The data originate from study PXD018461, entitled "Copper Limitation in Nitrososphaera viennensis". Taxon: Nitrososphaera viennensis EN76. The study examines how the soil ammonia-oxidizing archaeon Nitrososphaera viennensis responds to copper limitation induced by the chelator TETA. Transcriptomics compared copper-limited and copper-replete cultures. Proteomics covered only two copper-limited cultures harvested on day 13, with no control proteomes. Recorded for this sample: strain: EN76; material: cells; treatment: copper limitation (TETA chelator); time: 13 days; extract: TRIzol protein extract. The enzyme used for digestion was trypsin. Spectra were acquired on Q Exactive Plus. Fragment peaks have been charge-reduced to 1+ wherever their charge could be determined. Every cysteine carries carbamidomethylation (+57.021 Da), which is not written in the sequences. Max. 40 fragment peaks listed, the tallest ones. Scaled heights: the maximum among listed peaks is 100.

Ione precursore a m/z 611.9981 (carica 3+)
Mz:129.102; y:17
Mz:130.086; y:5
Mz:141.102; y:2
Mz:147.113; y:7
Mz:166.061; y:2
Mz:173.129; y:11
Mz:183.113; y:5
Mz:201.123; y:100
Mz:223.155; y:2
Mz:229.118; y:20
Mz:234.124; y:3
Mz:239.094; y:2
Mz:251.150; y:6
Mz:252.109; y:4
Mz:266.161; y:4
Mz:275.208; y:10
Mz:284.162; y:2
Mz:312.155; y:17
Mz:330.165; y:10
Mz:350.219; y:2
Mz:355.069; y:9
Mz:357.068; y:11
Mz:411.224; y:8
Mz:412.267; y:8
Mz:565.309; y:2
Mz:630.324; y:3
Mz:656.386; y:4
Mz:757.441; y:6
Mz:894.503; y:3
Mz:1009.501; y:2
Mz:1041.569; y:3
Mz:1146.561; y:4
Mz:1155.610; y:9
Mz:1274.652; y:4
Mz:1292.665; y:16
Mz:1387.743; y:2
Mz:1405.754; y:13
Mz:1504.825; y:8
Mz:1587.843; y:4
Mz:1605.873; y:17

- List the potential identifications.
  1) DLTVIHNFHTMIHKK | secure

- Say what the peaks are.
  129.102 [y(1)-H2O+] | 130.086 [y(1)-NH3+] | 147.113 [y(1)+] | 201.123 [a(2)+] | 223.155 [internal IH-CO] | 229.118 [b(2)+] | 251.150 [internal IH] | 252.109 [internal HN] | 266.161 [internal HK] | 275.208 [y(2)+] | 312.155 [b(3)-H2O+] | 330.165 [b(3)+] | 350.219 [internal VIH] | 411.224 [b(4)-H2O+] | 412.267 [y(3)+] | 656.386 [y(5)+] | 757.441 [y(6)+] | 894.503 [y(7)+] | 1041.569 [y(8)+] | 1155.610 [y(9)+] | 1274.652 [y(10)-H2O+] | 1292.665 [y(10)+] | 1387.743 [y(11)-H2O+] | 1405.754 [y(11)+] | 1504.825 [y(12)+] | 1605.873 [y(13)+]

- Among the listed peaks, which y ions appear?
  y1, y2, y3, y5, y6, y7, y8, y9, y10, y11, y12 and y13.

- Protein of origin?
  Uncharacterized protein (NVIE_012190, A0A060HQL6), residues 90 to 104.